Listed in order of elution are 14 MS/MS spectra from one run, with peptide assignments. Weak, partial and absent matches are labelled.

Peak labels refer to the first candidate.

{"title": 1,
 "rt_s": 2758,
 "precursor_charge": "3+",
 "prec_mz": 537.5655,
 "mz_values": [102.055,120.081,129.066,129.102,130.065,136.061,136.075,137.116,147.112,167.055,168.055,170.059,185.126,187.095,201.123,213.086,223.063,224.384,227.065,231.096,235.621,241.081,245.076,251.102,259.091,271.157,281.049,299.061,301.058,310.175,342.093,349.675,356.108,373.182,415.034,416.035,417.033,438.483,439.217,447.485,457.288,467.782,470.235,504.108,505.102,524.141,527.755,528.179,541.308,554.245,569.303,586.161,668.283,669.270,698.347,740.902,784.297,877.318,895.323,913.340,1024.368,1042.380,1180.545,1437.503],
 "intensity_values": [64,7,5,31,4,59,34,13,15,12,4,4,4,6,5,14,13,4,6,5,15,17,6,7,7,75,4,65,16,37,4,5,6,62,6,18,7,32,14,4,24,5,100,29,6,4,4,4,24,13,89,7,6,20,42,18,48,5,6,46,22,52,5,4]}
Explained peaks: immonium E at 102.055, y1-H2O at 129.102, immonium Y at 136.075, y1 at 147.112, b3^2+ at 187.095, int. DP at 213.086, int. ED-H2O at 227.065, int. EE-CO at 231.096, b4^2+ at 235.621, int. EE-H2O at 241.081, int. ED at 245.076, int. EE at 259.091, y2 at 310.175, b6^2+ at 349.675, b3 at 373.182, y3 at 439.217, b4 at 470.235, a5 at 541.308, y4 at 554.245, b5 at 569.303, y5 at 669.270, b6 at 698.347, y6 at 784.297, y7-H2O at 895.323, y7 at 913.340, y8-H2O at 1024.368, y8 at 1042.380
Candidates:
- TRDPVEEDDDEYK - 99%
Modifications: none | Intensity explained: 62% | Backbone bonds with an ion: 10 of 12 | Protein match: E3 ubiquitin-protein ligase CBL-B (CBLB, Q13191) | Position in protein: 698-710 | Protein's organism: Homo sapiens

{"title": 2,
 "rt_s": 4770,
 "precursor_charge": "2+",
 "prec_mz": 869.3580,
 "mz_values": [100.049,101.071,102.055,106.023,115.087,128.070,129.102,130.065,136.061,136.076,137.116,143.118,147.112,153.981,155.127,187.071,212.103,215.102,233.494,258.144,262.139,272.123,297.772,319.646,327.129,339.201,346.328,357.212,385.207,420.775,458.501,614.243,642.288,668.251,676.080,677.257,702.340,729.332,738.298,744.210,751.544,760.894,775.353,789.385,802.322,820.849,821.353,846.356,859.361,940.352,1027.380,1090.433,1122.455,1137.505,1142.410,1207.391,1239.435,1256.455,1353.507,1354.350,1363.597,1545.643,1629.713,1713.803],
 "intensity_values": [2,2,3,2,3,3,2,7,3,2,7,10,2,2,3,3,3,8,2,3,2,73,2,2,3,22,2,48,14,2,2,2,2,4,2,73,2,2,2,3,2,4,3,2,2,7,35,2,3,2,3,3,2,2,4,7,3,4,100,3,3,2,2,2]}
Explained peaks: immonium E at 102.055, y1-H2O at 129.102, y1 at 147.112, int. PN at 212.103, b2 at 215.102, y2 at 262.139, b3 at 272.123, int. PND at 327.129, a4 at 357.212, b4 at 385.207, y12-H2O^2+ at 668.251, y12^2+ at 677.257, y6 at 738.298, y8 at 940.352, y9 at 1027.380, y10 at 1142.410, y11-NH3 at 1239.435, y11 at 1256.455, y12 at 1353.507
Candidates:
- VDGIPNDSSDSEMEDK - 99%
Modifications: none | Intensity explained: 65% | Backbone bonds with an ion: 10 of 15 | Protein match: 3'-5' RNA helicase YTHDC2 (YTHDC2, Q9H6S0) | Position in protein: 1082-1097 | Protein's organism: Homo sapiens

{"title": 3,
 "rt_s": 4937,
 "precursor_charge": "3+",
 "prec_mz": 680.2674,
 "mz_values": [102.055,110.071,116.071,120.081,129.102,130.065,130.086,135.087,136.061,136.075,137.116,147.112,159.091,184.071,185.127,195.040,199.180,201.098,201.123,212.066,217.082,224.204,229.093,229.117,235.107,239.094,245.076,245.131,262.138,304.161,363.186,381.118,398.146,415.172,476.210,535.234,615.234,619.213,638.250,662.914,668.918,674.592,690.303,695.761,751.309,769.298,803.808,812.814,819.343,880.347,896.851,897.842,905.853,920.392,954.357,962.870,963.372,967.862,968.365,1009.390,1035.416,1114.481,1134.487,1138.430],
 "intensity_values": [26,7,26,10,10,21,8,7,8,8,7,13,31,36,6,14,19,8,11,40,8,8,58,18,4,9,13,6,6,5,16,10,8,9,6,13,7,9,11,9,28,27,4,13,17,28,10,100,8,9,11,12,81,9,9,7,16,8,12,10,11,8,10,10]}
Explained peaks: immonium E at 102.055, immonium H at 110.071, immonium F at 120.081, y1-H2O at 129.102, y1-NH3 at 130.086, y1 at 147.112, immonium W at 159.091, a2 at 201.098, b2-NH3 at 212.066, int. ES at 217.082, b2 at 229.093, int. SF at 235.107, y2 at 262.138, y3 at 363.186, b3-NH3 at 398.146, b3 at 415.172, y5 at 535.234, y11^2+ at 638.250, p-NH3^3+ at 674.592, y12^2+ at 695.761, y7 at 751.309, y13^2+ at 769.298, y14-H2O^2+ at 803.808, y14^2+ at 812.814, y8 at 880.347, y15-H2O^2+ at 896.851, y15^2+ at 905.853, y16-NH3^2+ at 954.357, y16^2+ at 962.870, y9 at 1009.390, y10 at 1138.430
Candidates:
- NNWSFDHEEESEGDTDK - 99%
Modifications: none | Intensity explained: 61% | Backbone bonds with an ion: 14 of 16 | Protein match: Sentrin-specific protease 6 (SENP6, Q9GZR1) | Position in protein: 32-48 | Protein's organism: Homo sapiens

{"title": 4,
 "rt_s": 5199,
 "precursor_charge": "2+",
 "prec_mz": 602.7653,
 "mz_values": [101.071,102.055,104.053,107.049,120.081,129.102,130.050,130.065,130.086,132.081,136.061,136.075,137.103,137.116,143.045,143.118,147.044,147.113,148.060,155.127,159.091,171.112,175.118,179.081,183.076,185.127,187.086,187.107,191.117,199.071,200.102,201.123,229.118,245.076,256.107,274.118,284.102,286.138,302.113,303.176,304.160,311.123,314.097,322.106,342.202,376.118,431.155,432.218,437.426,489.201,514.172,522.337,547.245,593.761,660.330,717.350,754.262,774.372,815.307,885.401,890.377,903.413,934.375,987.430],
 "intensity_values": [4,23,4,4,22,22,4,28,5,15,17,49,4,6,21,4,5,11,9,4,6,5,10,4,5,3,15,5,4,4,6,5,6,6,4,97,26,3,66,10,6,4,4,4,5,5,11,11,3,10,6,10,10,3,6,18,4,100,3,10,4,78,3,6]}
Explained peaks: immonium Q at 101.071, immonium E at 102.055, int. GL-CO at 143.118, immonium W at 159.091, int. GL at 171.112, y1 at 175.118, int. LD-CO at 201.123, int. LD at 229.118, int. DE at 245.076, a2 at 274.118, b2-H2O at 284.102, int. GLD at 286.138, b2 at 302.113, y2 at 303.176, b3 at 431.155, y3 at 432.218, y4 at 547.245, p-H2O^2+ at 593.761, y5 at 660.330, y6 at 717.350, y7 at 774.372, y8-H2O at 885.401, y8 at 903.413
Candidates:
- DWEGGLDEQR - 99%
Modifications: none | Intensity explained: 59% | Backbone bonds with an ion: 8 of 9 | Protein match: Platelet-derived growth factor receptor alpha (PDGFRA, P16234) | Position in protein: 1002-1011 | Protein's organism: Homo sapiens

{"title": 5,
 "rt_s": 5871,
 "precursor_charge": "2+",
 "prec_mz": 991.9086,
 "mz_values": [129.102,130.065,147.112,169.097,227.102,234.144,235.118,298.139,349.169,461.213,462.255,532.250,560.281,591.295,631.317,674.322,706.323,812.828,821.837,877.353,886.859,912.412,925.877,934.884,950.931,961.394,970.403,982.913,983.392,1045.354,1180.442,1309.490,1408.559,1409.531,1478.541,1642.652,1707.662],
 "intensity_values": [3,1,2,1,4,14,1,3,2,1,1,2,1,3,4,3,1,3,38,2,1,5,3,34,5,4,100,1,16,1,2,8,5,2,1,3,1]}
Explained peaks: y1-H2O at 129.102, y1 at 147.112, int. PE at 227.102, y2 at 234.144, int. PH at 235.118, y3 at 349.169, int. PEPH at 461.213, y4 at 462.255, int. PEPHV at 560.281, y5 at 591.295, b6 at 674.322, y6 at 706.323, y14-H2O^2+ at 812.828, y14^2+ at 821.837, y15-H2O^2+ at 877.353, y16-H2O^2+ at 925.877, y16^2+ at 934.884, p-NH3^2+ at 983.392, y10 at 1180.442, y11 at 1309.490, y12 at 1408.559, y14 at 1642.652
Candidates:
- (carb)-APEPHVEEDDDDELDSK - 99%
Modifications: carbamylation on the N-terminus | Intensity explained: 53% | Backbone bonds with an ion: 11 of 16 | Protein match: Rho GDP-dissociation inhibitor 2 (ARHGDIB, P52566) | Position in protein: 5-21 | Protein's organism: Homo sapiens

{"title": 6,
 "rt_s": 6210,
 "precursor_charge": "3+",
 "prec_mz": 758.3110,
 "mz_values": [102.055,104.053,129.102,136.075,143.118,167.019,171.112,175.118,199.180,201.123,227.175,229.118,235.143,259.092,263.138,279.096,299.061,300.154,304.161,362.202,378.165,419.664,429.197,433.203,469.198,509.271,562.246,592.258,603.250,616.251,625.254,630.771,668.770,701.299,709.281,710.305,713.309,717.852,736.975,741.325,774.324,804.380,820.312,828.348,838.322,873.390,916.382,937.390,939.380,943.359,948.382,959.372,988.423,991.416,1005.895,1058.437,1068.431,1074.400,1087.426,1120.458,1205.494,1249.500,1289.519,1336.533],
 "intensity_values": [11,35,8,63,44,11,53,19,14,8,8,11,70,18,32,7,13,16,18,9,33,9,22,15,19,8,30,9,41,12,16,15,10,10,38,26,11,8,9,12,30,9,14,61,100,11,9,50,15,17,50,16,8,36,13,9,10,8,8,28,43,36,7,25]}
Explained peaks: immonium E at 102.055, immonium M at 104.053, immonium Y at 136.075, y1 at 175.118, int. VE-CO at 201.123, int. VE at 229.118, a2 at 235.143, int. EE at 259.092, b2 at 263.138, int. YD at 279.096, y2 at 304.161, b3 at 378.165, y6^2+ at 419.664, y3 at 433.203, y7^2+ at 469.198, y4 at 562.246, b10^2+ at 603.250, b11^2+ at 668.770, y5 at 709.281, int. PKNEED at 713.309, p-CH4SO^3+ at 736.975, y6-CH4SO at 774.324, y6-H2O at 820.312, y6 at 838.322, y7-CH4SO at 873.390, y15-CH4SO^2+ at 916.382, y7 at 937.390, y15-H2O^2+ at 939.380, y15^2+ at 948.382, y16^2+ at 1005.895, y8 at 1068.431, y17^2+ at 1087.426, b10 at 1205.494, b11 at 1336.533
Candidates:
- VYDPKNEEDDMVEM(ox)EEER - 99%
Modifications: oxidation on M14 | Intensity explained: 62% | Backbone bonds with an ion: 11 of 17 | Protein match: Nucleobindin-2 (NUCB2, P80303) | Position in protein: 277-294 | Protein's organism: Homo sapiens

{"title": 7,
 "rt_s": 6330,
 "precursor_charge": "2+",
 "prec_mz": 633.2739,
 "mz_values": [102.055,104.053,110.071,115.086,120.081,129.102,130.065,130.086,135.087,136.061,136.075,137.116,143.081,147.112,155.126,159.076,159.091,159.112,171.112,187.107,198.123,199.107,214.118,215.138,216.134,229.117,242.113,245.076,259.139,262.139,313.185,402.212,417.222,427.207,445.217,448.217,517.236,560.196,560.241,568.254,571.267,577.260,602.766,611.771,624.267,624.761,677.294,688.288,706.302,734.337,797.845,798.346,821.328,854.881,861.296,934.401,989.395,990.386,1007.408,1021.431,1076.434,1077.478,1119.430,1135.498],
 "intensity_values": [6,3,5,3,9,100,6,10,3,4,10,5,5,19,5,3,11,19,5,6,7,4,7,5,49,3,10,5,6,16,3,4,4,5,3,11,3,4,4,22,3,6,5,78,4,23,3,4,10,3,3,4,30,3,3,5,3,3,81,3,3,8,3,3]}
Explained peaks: immonium E at 102.055, y1-H2O at 129.102, y1-NH3 at 130.086, y1 at 147.112, immonium W at 159.091, b2-NH3 at 242.113, int. DE at 245.076, b2 at 259.139, y2 at 262.139, a3 at 417.222, b3-H2O at 427.207, b3 at 445.217, y3 at 448.217, int. WDEE at 560.196, b4 at 560.241, y8^2+ at 568.254, y4 at 577.260, p-H2O^2+ at 624.267, p-NH3^2+ at 624.761, y5-H2O at 688.288, y5 at 706.302, y6 at 821.328, y7-H2O at 989.395, y7-NH3 at 990.386, y7 at 1007.408, b8 at 1119.430, y8 at 1135.498
Candidates:
- (carb)-SKWDEEWDK - 99%
Modifications: carbamylation on the N-terminus | Intensity explained: 58% | Backbone bonds with an ion: 8 of 8 | Protein match: Clathrin interactor 1 (CLINT1, Q14677) | Position in protein: 182-190 | Protein's organism: Homo sapiens

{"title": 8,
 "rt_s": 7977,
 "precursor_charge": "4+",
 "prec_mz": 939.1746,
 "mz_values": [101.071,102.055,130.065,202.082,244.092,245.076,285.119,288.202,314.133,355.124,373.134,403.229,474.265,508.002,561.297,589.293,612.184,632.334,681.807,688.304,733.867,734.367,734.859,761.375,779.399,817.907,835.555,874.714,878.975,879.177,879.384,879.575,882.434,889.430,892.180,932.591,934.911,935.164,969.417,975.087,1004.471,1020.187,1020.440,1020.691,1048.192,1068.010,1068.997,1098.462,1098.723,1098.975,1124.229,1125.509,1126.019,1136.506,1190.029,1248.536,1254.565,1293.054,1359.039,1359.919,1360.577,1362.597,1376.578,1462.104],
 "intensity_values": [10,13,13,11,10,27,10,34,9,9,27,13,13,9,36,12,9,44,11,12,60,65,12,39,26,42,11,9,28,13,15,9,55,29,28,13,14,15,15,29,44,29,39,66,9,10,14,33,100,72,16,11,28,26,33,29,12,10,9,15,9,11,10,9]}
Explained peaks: immonium Q at 101.071, immonium E at 102.055, y2 at 288.202, int. ENE-H2O at 355.124, int. ENE at 373.134, y3 at 403.229, y4 at 474.265, y5 at 561.297, y6 at 632.334, y13^2+ at 688.304, b14^2+ at 733.867, b14^2+ isotope at 734.367, y7 at 761.375, b16^2+ at 817.907, b24^3+ at 874.714, b17^2+ at 882.434, y9 at 889.430, p-NH3^4+ at 934.911, p-NH3^4+ isotope at 935.164, b20^2+ at 1068.010, b21^2+ at 1125.509, b21^2+ isotope at 1126.019, b22^2+ at 1190.029, y25^2+ at 1362.597
Candidates:
- AELKTAMSTPHVAEPAENEQDEQDENGAEASADLR - 90%
Modifications: none | Intensity explained: 42% | Backbone bonds with an ion: 15 of 34 | Protein match: Moesin (MSN, P26038) | Position in protein: 461-495 | Protein's organism: Homo sapiens

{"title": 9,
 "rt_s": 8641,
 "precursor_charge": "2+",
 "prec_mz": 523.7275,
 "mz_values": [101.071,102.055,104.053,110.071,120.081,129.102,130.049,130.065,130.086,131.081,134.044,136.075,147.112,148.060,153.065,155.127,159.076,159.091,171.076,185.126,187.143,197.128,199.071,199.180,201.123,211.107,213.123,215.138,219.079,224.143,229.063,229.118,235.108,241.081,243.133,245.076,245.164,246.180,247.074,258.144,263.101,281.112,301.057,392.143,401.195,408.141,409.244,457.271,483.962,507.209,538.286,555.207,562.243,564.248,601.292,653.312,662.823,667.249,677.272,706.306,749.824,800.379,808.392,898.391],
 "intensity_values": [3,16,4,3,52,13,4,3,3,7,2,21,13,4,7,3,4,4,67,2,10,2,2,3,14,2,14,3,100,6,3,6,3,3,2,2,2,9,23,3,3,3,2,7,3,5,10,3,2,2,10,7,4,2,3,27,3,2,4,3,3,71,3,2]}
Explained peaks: immonium E at 102.055, immonium M at 104.053, immonium F at 120.081, y1-H2O at 129.102, y1-NH3 at 130.086, immonium Y at 136.075, y1 at 147.112, a2 at 219.079, b2-H2O at 229.063, int. FD-CO at 235.108, int. DE at 245.076, y2 at 246.180, b2 at 247.074, int. FD at 263.101, int. FDE at 392.143, int. DEY at 408.141, y3 at 409.244, int. DEYV at 507.209, y4 at 538.286, int. FDEY at 555.207, y5 at 653.312, y6 at 800.379
Candidates:
- DMFDEYVK - 99%
Modifications: none | Intensity explained: 64% | Backbone bonds with an ion: 6 of 7 | Protein match: MLX-interacting protein (MLXIP, Q9HAP2) | Position in protein: 818-825 | Protein's organism: Homo sapiens

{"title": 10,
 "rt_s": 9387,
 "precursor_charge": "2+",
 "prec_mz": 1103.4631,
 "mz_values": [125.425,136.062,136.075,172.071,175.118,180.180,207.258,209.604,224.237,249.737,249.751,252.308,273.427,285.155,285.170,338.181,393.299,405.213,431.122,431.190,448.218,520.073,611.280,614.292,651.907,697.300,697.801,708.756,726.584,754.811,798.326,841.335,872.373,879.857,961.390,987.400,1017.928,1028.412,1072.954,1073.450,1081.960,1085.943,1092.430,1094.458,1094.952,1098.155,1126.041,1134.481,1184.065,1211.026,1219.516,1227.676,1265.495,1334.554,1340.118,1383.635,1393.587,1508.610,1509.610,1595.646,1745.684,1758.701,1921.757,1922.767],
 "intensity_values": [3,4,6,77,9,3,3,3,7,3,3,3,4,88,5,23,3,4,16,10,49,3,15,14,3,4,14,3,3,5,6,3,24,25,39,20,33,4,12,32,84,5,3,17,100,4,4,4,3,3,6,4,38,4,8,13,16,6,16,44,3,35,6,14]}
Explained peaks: immonium Y at 136.075, b1 at 172.071, y1 at 175.118, b2 at 285.155, y2 at 338.181, b3-NH3 at 431.190, b3 at 448.218, b4 at 611.280, y4 at 614.292, y10^2+ at 697.300, y11^2+ at 754.811, y12^2+ at 798.326, y6 at 872.373, y13^2+ at 879.857, y14^2+ at 961.390, y7 at 987.400, y15^2+ at 1017.928, p-H2O^2+ at 1094.458, p-NH3^2+ at 1094.952, b9 at 1219.516, y9 at 1265.495, b10 at 1334.554, y10 at 1393.587, y11 at 1508.610, y12 at 1595.646, y13 at 1758.701, y14 at 1921.757, y14 isotope at 1922.767
Candidates:
- (carb)-QIYYSDKYDDEEFEYR - 99%
Modifications: carbamylation on the N-terminus | Intensity explained: 71% | Backbone bonds with an ion: 12 of 15 | Protein match: Cyclin-dependent kinases regulatory subunit 1 (CKS1B, P61024) | Position in protein: 5-20 | Protein's organism: Homo sapiens

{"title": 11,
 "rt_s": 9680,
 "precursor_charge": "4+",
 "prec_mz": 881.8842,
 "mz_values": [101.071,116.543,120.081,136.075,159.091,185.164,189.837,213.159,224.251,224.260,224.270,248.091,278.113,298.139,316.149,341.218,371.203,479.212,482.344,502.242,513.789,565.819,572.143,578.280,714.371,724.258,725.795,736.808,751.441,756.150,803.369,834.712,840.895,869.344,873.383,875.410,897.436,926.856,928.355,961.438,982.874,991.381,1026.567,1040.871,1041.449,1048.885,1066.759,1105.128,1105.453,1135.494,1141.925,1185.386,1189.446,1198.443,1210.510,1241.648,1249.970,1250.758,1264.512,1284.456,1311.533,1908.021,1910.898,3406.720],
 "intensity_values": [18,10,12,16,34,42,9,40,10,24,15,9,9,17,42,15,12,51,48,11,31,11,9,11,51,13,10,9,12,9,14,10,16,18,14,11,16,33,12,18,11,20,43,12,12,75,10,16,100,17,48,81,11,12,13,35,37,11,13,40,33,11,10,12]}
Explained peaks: immonium Q at 101.071, immonium F at 120.081, immonium W at 159.091, a2 at 185.164, b2 at 213.159, y3 at 371.203, b4 at 482.344, y4 at 502.242, b9^2+ at 513.789, b12^2+ at 714.371, b7 at 751.441, y7 at 803.369, y16^2+ at 869.344, y17^2+ at 926.856, y9 at 961.438, y18-NH3^2+ at 982.874, y18^2+ at 991.381, b9 at 1026.567, y19^2+ at 1048.885, y28^3+ at 1066.759, y11 at 1135.494, y20^2+ at 1141.925, b11 at 1241.648
Candidates:
- VLLRPGDFQSQWDEDDNEDESSSASDVMSHK via the M+1 peak - 90%
Modifications: none | Intensity explained: 45% | Backbone bonds with an ion: 15 of 30 | Protein match: Rab11 family-interacting protein 1 (RAB11FIP1, Q6WKZ4) | Position in protein: 246-276 | Protein's organism: Homo sapiens

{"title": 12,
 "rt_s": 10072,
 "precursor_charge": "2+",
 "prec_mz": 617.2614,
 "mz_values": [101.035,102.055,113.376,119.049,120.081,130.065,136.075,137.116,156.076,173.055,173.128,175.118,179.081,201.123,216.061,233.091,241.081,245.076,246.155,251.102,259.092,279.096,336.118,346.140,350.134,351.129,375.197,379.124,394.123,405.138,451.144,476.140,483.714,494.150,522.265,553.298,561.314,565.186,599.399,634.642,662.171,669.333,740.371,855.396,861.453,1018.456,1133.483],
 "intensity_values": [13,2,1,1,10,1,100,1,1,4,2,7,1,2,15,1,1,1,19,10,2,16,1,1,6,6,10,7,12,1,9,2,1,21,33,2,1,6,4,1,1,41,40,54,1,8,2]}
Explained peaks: b1 at 101.035, immonium E at 102.055, immonium F at 120.081, immonium Y at 136.075, y1 at 175.118, b2 at 216.061, y2 at 246.155, int. DY-CO at 251.102, int. DY at 279.096, int. YDA at 350.134, a3 at 351.129, y3 at 375.197, b3 at 379.124, int. DYD at 394.123, b4-H2O at 476.140, b4 at 494.150, y4 at 522.265, b5 at 565.186, y5 at 669.333, y6 at 740.371, y7 at 855.396, y8 at 1018.456, y9 at 1133.483
Candidates:
- (carb)-GDYDAFFEAR - 99%
Modifications: carbamylation on the N-terminus | Intensity explained: 91% | Backbone bonds with an ion: 9 of 9 | Protein match: Adapter SH3BGRL (SH3BGRL, O75368) | Position in protein: 77-86 | Protein's organism: Homo sapiens

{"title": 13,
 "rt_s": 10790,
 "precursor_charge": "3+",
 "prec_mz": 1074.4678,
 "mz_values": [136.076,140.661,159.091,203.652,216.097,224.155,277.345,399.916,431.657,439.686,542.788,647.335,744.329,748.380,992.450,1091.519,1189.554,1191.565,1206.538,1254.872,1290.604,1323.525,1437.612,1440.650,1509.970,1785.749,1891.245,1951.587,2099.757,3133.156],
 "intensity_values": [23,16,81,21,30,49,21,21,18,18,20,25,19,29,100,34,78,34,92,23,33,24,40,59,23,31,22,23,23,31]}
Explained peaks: immonium Y at 136.076, immonium W at 159.091, int. SQ at 216.097, y7 at 647.335, y8 at 748.380, y10 at 992.450, y11 at 1091.519, y12 at 1206.538, b12 at 1323.525, y14 at 1440.650
Candidates:
- WAYNNSDGGTAWISQESFDVDETDSGAGLK via the M+1 peak - 40%
- WAYNNSDGGTAWISQ(deam)ESFDVDETDSGAGLK - 15%

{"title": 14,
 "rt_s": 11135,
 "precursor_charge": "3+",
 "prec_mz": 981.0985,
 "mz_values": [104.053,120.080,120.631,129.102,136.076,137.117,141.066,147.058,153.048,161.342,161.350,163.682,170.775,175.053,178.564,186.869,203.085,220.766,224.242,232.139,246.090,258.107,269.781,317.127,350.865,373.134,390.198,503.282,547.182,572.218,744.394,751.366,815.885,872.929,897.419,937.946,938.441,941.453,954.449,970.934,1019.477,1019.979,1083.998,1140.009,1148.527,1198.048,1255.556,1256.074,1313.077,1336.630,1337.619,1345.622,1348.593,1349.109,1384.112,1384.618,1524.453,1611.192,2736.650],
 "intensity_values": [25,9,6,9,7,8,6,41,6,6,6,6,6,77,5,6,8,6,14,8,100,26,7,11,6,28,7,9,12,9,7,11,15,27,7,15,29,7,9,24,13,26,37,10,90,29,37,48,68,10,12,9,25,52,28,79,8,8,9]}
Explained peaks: immonium M at 104.053, immonium F at 120.080, y1-H2O at 129.102, immonium Y at 136.076, a1 at 147.058, b1 at 175.053, b2 at 246.090, int. AAD at 258.107, b3 at 317.127, int. AADD at 373.134, y3 at 390.198, y4 at 503.282, b5 at 547.182, y12^2+ at 751.366, y13^2+ at 815.885, y15^2+ at 937.946, y15^2+ isotope at 938.441, y16^2+ at 1019.477, y16^2+ isotope at 1019.979, y17^2+ at 1083.998, y18-NH3^2+ at 1140.009, y18^2+ at 1148.527, y19^2+ at 1198.048, y20^2+ at 1255.556, y21^2+ at 1313.077, y11 at 1345.622, y22^2+ at 1348.593, y23^2+ at 1384.112, y23^2+ isotope at 1384.618
Candidates:
- (carb)-MAADDVEEYMIERPEPEFQDLNEK - 99%
Modifications: carbamylation on the N-terminus | Intensity explained: 72% | Backbone bonds with an ion: 14 of 23 | Protein match: Programmed cell death protein 10 (PDCD10, Q9BUL8) | Position in protein: 83-106 | Protein's organism: Homo sapiens

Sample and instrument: The sample originates from Homo sapiens. Digestion was done with trypsin. Fragmentation: HCD.